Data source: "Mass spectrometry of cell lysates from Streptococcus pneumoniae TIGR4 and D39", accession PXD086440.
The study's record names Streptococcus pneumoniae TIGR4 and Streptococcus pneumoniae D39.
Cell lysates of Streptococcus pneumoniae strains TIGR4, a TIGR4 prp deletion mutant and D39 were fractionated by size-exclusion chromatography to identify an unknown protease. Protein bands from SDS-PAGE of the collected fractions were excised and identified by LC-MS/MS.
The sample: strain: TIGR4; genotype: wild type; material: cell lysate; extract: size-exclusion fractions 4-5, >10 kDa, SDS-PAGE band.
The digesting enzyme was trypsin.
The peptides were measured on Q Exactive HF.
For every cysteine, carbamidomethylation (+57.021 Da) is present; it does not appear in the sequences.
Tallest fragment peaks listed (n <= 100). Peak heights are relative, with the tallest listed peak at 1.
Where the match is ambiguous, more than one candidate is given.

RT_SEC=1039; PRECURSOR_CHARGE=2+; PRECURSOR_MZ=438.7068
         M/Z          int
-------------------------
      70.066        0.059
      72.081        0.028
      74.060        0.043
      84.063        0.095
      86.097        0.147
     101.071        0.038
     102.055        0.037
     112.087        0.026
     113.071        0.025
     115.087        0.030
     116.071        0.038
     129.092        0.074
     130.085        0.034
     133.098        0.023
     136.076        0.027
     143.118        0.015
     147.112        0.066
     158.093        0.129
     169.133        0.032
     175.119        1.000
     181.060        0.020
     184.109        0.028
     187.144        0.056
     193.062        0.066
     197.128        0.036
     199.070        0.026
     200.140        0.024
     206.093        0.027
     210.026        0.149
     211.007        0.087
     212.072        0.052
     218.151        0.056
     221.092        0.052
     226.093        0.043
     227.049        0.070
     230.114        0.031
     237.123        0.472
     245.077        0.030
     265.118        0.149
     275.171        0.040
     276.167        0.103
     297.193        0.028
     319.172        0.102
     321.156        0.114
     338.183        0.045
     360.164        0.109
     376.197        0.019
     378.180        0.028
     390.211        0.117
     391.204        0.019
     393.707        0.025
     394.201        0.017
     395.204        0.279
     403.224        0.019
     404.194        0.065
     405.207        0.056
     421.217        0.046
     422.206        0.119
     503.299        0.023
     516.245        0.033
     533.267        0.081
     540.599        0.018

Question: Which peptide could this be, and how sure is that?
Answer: EDELAGSR
Probability correct: 95%

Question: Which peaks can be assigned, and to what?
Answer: 175.119 y(1), 86.097 imm L/I, 158.093 y(1)-17, 390.211 y(4), 319.172 y(3), 102.055 a(1), 245.077 b(2), 112.087 imm R-17, 503.299 y(5)

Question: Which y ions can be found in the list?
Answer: y1, y3, y4 and y5.

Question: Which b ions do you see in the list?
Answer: b2.